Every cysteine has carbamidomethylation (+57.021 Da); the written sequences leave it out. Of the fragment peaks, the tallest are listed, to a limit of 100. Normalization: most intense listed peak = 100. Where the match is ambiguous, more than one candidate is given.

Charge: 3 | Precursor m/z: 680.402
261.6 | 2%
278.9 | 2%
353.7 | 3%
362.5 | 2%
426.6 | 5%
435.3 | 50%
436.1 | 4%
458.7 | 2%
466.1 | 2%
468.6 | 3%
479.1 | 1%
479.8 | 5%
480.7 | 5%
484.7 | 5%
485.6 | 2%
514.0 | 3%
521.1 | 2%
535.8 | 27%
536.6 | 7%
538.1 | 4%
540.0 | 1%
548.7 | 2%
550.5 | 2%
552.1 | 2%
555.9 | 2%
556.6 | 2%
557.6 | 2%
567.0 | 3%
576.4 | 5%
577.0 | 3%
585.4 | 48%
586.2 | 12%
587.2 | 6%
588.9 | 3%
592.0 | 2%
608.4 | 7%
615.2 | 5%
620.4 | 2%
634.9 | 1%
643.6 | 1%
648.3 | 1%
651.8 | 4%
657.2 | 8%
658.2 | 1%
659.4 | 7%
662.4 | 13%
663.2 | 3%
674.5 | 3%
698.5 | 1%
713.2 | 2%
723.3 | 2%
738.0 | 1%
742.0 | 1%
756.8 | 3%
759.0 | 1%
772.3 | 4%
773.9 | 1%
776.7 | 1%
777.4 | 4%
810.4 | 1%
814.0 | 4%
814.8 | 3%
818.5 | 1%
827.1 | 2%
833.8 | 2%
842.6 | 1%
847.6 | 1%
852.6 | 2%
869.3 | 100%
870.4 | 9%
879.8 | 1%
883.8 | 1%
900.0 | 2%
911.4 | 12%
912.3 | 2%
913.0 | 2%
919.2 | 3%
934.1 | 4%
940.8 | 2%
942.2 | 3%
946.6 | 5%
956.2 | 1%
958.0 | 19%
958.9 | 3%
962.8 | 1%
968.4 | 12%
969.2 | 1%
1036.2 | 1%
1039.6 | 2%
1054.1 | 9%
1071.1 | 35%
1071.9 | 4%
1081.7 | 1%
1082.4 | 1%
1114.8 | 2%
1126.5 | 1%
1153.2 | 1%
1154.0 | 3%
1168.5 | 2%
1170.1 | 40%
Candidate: TLNNLTSDVIVPGQTLLLK
Assignment confidence: almost certain, 99%
Modified residues: none
Elemental formula: C91H159N23O29
Explained intensity: 47%
Backbone bonds with an ion: 6 of 18
Protein's organism: Trichococcus patagoniensis
Neutral mass: 2038.184 Da
Assigned peaks:
435.3 y8 2+
484.7 y9 2+
535.8 b10 2+
538.1 b5-H2O
585.4 b11 2+
657.2 b6
658.2 b6 isotope
662.4 b13 2+
772.3 y7
777.4 b15 2+
869.3 y8
870.4 y8 isotope
968.4 y9
969.2 y9 isotope

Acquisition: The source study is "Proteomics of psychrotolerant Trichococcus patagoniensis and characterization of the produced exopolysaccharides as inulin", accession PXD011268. organism=Trichococcus patagoniensis. The enzyme used for digestion was trypsin. The fragmentation method was CID, and the measurements were made on LTQ Orbitrap. Fragment masses are of low resolution, good to about 0.5 m/z.